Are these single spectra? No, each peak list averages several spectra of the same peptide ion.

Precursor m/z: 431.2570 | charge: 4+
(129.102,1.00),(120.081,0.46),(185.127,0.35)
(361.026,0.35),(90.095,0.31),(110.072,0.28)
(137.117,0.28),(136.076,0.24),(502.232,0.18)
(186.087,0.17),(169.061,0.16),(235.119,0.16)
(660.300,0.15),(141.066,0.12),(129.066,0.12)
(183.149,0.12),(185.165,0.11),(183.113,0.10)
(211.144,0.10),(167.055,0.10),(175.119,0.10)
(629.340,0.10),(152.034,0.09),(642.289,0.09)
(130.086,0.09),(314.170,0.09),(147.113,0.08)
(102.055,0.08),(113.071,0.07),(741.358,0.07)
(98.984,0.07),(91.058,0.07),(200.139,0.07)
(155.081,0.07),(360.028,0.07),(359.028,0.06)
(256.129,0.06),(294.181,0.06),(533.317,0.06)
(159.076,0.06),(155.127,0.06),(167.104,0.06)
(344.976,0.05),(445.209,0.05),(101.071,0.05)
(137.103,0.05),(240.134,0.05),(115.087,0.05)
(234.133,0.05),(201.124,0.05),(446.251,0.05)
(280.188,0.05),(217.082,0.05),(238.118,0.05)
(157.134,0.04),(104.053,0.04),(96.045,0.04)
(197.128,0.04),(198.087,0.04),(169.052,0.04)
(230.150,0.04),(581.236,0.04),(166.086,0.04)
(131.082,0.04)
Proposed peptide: GQVLAKPGTIKPHTKF
Chance of being right: 90%
Molecular formula: C80H132N22O20
Monoisotopic mass: 1720.9988 Da
Order not fixed by the main ion series: G1-Q2, V3-K11, P12-T14
Peak annotations: y1 166.09; y2 294.18; y5 629.34; b2 186.09; b2-NH3 169.06; Q immonium 101.07; H immonium 110.07; F immonium 120.08

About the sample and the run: The analysed material came from Escherichia coli. These are HCD spectra.